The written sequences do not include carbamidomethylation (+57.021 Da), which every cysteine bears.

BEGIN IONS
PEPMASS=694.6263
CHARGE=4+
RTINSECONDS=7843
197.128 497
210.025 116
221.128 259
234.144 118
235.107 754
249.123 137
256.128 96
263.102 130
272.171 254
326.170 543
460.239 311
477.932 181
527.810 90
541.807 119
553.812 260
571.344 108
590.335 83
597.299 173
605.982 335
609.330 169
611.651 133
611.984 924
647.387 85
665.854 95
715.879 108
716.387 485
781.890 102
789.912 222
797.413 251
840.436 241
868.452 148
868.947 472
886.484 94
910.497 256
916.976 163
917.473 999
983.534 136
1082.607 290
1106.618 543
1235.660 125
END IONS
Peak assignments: 234.144 is y2+, 460.239 is y4+, 597.299 is y5+, 797.413 is y7+, 910.497 is y8+, 1106.618 is y10+, 553.812 is y10++, 1235.660 is y11+, 716.387 is y13++, 477.932 is y13+++, 263.102 is b2+, 609.330 is y11-H2O++, 235.107 is a2+, 326.170 is internal PVE, 647.387 is internal PVLTVH
Sequences that fit:
- DFPVESVKLTEVPVEPVLTVHPESK: 90%
Formula: C127H203N29O40 | Precursor mass error: +0.7 ppm | Matched intensity: 41% | Bonds covered: 9 of 24 | Precursor neutral mass: 2774.476 Da | Stretches of unproven order: D1-F2, P3-V12, P13-V14, P16-V17, T19-V20, P22-E23, S24-K25

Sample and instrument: Organisms in this study: Homo sapiens and Mus musculus. Proteolysis: trypsin. The mass spectrometer used for acquisition was Q Exactive.